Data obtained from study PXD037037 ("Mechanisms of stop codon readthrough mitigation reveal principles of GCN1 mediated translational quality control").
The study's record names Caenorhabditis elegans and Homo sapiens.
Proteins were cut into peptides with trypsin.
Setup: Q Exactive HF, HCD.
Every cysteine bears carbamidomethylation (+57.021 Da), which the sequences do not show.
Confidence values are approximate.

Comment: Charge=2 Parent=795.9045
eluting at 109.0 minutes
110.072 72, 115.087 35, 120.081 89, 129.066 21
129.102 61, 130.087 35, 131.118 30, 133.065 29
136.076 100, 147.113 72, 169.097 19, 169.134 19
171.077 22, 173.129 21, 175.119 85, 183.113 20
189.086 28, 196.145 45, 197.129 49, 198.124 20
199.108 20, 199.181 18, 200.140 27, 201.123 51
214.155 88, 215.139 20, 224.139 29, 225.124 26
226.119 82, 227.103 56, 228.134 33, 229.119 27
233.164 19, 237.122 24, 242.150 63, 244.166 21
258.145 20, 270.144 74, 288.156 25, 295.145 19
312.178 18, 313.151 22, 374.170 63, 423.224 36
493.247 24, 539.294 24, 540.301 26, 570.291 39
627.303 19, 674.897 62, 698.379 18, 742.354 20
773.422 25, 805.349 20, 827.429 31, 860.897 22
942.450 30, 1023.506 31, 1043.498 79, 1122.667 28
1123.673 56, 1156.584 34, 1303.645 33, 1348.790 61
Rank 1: STVFLTDECILHR, 99%
Chemical formula: C69H111N19O22S
Precursor mass error: +4.6 ppm
Explained intensity: 26%
Bonds covered: 9 of 12
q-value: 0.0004
Matched peaks:
110.072 72 "H immonium", 115.087 35 "?", 120.081 89 "F immonium", 129.066 21 "?"
129.102 61 "?", 130.087 35 "?", 131.118 30 "?", 133.065 29 "?"
136.076 100 "?", 147.113 72 "?", 169.097 19 "?", 169.134 19 "?"
171.077 22 "b2-H2O+", 173.129 21 "?", 175.119 85 "y1+", 183.113 20 "?"
189.086 28 "b2+", 196.145 45 "?", 197.129 49 "?", 198.124 20 "?"
199.108 20 "?", 199.181 18 "?", 200.140 27 "?", 201.123 51 "?"
214.155 88 "?", 215.139 20 "?", 224.139 29 "?", 225.124 26 "?"
226.119 82 "?", 227.103 56 "?", 228.134 33 "?", 229.119 27 "?"
233.164 19 "?", 237.122 24 "?", 242.150 63 "?", 244.166 21 "?"
258.145 20 "?", 270.144 74 "b3-H2O+", 288.156 25 "b3+", 295.145 19 "?"
312.178 18 "y2+", 313.151 22 "?", 374.170 63 "?", 423.224 36 "?"
493.247 24 "?", 539.294 24 "?", 540.301 26 "?", 570.291 39 "?"
627.303 19 "?", 674.897 62 "?", 698.379 18 "y5+", 742.354 20 "?"
773.422 25 "?", 805.349 20 "?", 827.429 31 "y6+", 860.897 22 "?"
942.450 30 "y7+", 1023.506 31 "?", 1043.498 79 "y8+", 1122.667 28 "?"
1123.673 56 "?", 1156.584 34 "y9+", 1303.645 33 "y10+", 1348.790 61 "?"